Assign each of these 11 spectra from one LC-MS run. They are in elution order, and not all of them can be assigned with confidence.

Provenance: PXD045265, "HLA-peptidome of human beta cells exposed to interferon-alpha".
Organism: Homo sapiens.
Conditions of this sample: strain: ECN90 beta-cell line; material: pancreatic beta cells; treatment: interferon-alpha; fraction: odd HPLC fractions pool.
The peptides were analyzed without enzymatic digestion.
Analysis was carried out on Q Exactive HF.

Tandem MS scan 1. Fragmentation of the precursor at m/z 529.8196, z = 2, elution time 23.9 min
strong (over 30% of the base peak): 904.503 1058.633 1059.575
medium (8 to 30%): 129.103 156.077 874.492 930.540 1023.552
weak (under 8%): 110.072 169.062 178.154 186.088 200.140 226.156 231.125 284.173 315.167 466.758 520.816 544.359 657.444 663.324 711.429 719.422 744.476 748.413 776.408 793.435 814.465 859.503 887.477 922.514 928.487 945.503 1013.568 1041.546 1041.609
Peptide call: KADSIIRQK 90%
Taxon: Homo sapiens
Observed mass: 1057.625 Da
Annotated peaks:
* 544.359 = y4
* 657.444 = y5
* 744.476 = y6
* 859.503 = y7
* 930.540 = y8
* 200.140 = b2
* 315.167 = b3
* 129.103 = y1-H2O
* 520.816 = precursor-H2O^2
* 1058.633 = precursor
Looks chimeric with: GQYSRALKH (2+, m/z 530.29): y1 156.077, b2 186.088, y2 284.173, b6 663.324, y6 711.429, b7 776.408, y7 874.492, b8 904.503

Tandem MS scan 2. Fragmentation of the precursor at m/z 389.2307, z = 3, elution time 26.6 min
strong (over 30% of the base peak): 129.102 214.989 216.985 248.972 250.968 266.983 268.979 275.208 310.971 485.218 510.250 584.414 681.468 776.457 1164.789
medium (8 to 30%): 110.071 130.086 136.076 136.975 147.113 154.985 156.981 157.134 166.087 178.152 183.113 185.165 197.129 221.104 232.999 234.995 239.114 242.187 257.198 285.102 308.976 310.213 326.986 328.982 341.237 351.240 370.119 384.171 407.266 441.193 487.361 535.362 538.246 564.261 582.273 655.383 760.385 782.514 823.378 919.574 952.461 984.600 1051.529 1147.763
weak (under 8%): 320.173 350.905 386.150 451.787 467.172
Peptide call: VM[+15.9949]HTPPVLKK 99%
Taxon: Homo sapiens
Observed mass: 1164.670 Da
Annotated peaks:
* 147.113 = y1
* 275.208 = y2
* 487.361 = y4
* 584.414 = y5
* 681.468 = y6
* 341.237 = y6^2
* 782.514 = y7
* 919.574 = y8
* 384.171 = b3
* 485.218 = b4
* 582.273 = b5
* 129.102 = y1-H2O
* 130.086 = y1-NH3
* 257.198 = y2-H2O
* 183.113 = b2-CH4SO
* 320.173 = b3-CH4SO
* 564.261 = b5-H2O
* 760.385 = b7-H2O
* 310.213 = internal-PVL
* 386.150 = internal-M[+15.9949]HT
* 407.266 = internal-PPVL
* 535.362 = internal-PPVLK
* 110.071 = imm. H

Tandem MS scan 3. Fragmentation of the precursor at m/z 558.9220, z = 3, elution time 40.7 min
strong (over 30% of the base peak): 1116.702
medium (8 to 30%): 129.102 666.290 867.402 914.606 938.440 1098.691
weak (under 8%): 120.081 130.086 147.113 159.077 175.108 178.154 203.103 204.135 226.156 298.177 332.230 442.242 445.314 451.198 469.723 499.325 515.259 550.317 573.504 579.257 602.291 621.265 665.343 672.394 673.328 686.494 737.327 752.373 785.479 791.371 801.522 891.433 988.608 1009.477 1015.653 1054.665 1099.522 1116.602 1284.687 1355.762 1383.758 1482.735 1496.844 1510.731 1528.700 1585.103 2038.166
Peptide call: FVRFDSDAASQRM[+15.9949]E 99%
Taxon: Homo sapiens
Observed mass: 1673.744 Da
Annotated peaks:
* 451.198 = y3
* 579.257 = y4
* 666.290 = y5
* 737.327 = y6
* 550.317 = b4
* 665.343 = b5
* 752.373 = b6
* 867.402 = b7
* 938.440 = b8
* 469.723 = b8^2
* 1009.477 = b9
* 515.259 = y4-CH4SO
* 602.291 = y5-CH4SO
* 673.328 = y6-CH4SO
* 120.081 = imm. F
Looks chimeric with: TTLDKLLKGK (2+, m/z 558.85): y1 147.113, b2 203.103, y2 204.135, y3 332.230, y4 445.314, b6 672.394, y6 686.494, b7 785.479, y7 801.522, y8 914.606, y9 1015.653

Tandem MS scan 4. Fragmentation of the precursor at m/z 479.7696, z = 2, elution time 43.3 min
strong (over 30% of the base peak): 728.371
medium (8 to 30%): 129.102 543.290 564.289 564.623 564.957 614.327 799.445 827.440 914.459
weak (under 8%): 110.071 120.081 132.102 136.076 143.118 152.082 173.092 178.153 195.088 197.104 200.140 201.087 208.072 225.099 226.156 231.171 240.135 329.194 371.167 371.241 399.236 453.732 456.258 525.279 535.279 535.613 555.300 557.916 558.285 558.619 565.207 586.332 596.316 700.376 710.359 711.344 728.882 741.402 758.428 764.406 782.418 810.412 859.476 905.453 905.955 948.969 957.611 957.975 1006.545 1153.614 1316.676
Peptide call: RELGSANVI 99%
Taxon: Homo sapiens
Observed mass: 957.525 Da
Annotated peaks:
* 132.102 = y1
* 231.171 = y2
* 399.236 = b3
* 456.258 = b4
* 543.290 = b5
* 614.327 = b6
* 728.371 = b7
* 827.440 = b8
* 525.279 = b5-H2O
* 596.316 = b6-H2O
* 710.359 = b7-H2O
* 711.344 = b7-NH3
* 810.412 = b8-NH3
* 371.241 = a3
* 586.332 = a6
* 700.376 = a7
* 799.445 = a8

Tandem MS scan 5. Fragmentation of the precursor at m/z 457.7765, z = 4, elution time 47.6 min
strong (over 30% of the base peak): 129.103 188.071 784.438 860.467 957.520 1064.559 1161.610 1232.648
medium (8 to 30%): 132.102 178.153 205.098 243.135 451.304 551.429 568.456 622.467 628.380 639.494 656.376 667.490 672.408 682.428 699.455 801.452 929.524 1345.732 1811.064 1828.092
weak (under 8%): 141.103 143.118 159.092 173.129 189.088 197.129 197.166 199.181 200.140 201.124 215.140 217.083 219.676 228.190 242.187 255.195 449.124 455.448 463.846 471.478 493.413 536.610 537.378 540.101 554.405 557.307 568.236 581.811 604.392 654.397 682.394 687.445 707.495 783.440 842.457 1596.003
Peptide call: KIKIIAPPERKYSVW 90%
Observed mass: 1827.077 Da
Annotated peaks:
* 205.098 = y1
* 1064.559 = y8
* 1161.610 = y9
* 1232.648 = y10
* 1345.732 = y11
* 242.187 = b2
* 667.490 = b6
* 639.494 = a6
* 1828.092 = precursor
* 159.092 = imm. W

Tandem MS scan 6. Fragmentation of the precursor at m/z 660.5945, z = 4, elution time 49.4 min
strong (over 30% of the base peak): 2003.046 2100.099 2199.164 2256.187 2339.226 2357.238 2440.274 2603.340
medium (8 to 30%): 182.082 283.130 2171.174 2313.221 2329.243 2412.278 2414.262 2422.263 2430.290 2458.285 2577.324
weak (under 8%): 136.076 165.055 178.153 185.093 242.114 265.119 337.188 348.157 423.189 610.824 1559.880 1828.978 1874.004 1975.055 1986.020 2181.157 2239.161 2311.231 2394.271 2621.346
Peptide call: SSPVLHRLRLREDENAEPVGTTY 90%
Taxon: Homo sapiens
Observed mass: 2638.349 Da
Annotated peaks:
* 182.082 = y1
* 283.130 = y2
* 1559.880 = b13
* 1874.004 = b16
* 2003.046 = b17
* 2100.099 = b18
* 2199.164 = b19
* 2256.187 = b20
* 2357.238 = b21
* 2458.285 = b22
* 265.119 = y2-H2O
* 423.189 = y4-H2O
* 1986.020 = b17-NH3
* 2181.157 = b19-H2O
* 2239.161 = b20-NH3
* 2339.226 = b21-H2O
* 2440.274 = b22-H2O
* 1975.055 = a17
* 2171.174 = a19
* 2329.243 = a21
* 2430.290 = a22
* 185.093 = internal-SP
* 136.076 = imm. Y

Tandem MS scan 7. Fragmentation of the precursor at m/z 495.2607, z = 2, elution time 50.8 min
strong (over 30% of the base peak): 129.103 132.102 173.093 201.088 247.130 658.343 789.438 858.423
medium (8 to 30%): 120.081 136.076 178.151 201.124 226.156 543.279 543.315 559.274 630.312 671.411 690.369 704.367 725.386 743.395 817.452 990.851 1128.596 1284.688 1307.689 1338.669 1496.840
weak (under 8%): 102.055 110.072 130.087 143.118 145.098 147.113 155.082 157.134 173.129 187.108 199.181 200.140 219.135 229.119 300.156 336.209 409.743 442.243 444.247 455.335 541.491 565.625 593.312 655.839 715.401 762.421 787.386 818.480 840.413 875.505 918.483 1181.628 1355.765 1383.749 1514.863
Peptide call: AEVKDSLDI 98%
Observed mass: 988.507 Da
Annotated peaks:
* 132.102 = y1
* 247.130 = y2
* 690.369 = y6
* 789.438 = y7
* 918.483 = y8
* 201.088 = b2
* 300.156 = b3
* 543.279 = b5
* 630.312 = b6
* 743.395 = b7
* 858.423 = b8
* 229.119 = y2-H2O
* 725.386 = b7-H2O
* 840.413 = b8-H2O
* 173.093 = a2
* 715.401 = a7
* 173.129 = internal-SL-CO
* 201.124 = internal-SL
* 444.247 = internal-KDSL
* 102.055 = imm. E

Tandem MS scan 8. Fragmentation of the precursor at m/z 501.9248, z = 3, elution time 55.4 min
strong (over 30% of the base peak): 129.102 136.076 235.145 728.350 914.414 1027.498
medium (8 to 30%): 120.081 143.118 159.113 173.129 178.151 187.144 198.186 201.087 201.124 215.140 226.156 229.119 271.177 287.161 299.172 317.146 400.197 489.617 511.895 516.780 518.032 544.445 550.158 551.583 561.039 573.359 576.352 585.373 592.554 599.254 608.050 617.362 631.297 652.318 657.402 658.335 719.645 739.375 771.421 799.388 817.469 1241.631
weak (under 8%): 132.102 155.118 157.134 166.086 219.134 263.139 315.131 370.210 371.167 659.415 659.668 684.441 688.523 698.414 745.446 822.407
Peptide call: YVTIIDAPGHRDF 99%
Observed mass: 1502.753 Da
Annotated peaks:
* 166.086 = y1
* 631.297 = y5
* 728.350 = y6
* 799.388 = y7
* 400.197 = y7^2
* 914.414 = y8
* 1027.498 = y9
* 1241.631 = y11
* 263.139 = b2
* 235.145 = a2
* 120.081 = imm. F
* 136.076 = imm. Y

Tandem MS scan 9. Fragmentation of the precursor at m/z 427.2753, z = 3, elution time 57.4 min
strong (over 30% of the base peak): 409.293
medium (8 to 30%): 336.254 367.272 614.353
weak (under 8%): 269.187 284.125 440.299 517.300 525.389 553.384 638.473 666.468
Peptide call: AVRLLLPGELAK 90%
Observed mass: 1278.804 Da
Annotated peaks:
* 517.300 = y5
* 614.353 = y6
* 440.299 = b4
* 553.384 = b5
* 666.468 = b6
* 525.389 = a5
* 638.473 = a6

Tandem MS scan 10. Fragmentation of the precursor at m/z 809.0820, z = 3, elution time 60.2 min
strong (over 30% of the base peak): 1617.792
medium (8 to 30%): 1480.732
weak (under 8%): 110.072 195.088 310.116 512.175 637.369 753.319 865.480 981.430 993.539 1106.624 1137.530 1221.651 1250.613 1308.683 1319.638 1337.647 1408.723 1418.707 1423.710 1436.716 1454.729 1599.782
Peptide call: ILKHTGPGILSMANAGPNTNGSQF 40% or something else 60%
Observed mass: 2424.224 Da
Annotated peaks:
* 110.072 = imm. H

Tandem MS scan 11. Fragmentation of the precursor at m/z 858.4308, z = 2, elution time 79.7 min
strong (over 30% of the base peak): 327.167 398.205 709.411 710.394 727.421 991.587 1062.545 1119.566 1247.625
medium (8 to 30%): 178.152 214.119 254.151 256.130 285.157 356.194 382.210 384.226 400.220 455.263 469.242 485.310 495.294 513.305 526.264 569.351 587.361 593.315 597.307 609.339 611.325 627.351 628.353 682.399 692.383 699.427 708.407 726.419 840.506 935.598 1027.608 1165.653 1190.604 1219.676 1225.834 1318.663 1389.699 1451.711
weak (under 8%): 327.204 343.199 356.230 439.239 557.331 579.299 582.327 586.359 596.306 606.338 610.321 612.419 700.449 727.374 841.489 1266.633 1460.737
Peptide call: [+42.0106]-AAAAAAGAGPEMVRGQVF 99%
Taxon: Homo sapiens
Observed mass: 1714.847 Da
Annotated peaks:
* 606.338 = y5
* 1062.545 = y9
* 1119.566 = y10
* 1190.604 = y11
* 1247.625 = y12
* 1318.663 = y13
* 1389.699 = y14
* 1460.737 = y15
* 256.130 = b3
* 327.167 = b4
* 398.205 = b5
* 469.242 = b6
* 526.264 = b7
* 597.307 = b8
* 1266.633 = b14
* 1451.711 = b16
* 214.119 = internal-AAA
* 285.157 = internal-GQV